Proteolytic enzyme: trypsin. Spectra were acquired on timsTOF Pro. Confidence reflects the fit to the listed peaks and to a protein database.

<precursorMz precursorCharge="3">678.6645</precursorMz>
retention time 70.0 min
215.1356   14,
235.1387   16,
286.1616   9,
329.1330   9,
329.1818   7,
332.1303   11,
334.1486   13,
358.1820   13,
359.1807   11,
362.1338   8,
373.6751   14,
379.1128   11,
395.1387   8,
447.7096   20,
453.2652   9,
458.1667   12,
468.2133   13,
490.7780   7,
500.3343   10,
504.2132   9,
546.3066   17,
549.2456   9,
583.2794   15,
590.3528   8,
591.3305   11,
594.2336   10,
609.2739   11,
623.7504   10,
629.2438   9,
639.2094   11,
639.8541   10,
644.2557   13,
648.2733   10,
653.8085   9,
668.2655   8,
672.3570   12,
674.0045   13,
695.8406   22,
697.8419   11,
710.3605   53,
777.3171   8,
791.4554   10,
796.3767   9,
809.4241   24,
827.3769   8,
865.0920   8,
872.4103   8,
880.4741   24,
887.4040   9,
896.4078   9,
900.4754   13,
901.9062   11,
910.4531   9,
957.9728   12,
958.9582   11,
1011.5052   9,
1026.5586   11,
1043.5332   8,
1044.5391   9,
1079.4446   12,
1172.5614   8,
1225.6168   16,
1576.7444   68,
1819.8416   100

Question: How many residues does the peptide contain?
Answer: Residues: 17.

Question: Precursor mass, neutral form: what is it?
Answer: Take the m/z, subtract 1.00728, multiply what remains by 3, and you get 2032.972 Da.

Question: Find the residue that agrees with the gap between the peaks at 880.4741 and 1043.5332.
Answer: They sit 163.0591 apart, and that matches tyrosine (Y) (residue mass 163.0633).

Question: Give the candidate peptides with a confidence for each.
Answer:
#1 TLDQWFAEYAVSHQNPK: near certain

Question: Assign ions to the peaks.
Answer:
m/z 215.1356: b2
m/z 695.8406: y12^2
m/z 710.3605: y6
m/z 809.4241: y7
m/z 880.4741: y8
m/z 887.4040: b15-17^2
m/z 901.9062: y15-17^2
m/z 957.9728: y16-18^2
m/z 1043.5332: y9
m/z 1044.5391: y9 13C
m/z 1172.5614: y10
m/z 1225.6168: y11-18
m/z 1576.7444: y13
m/z 1819.8416: y15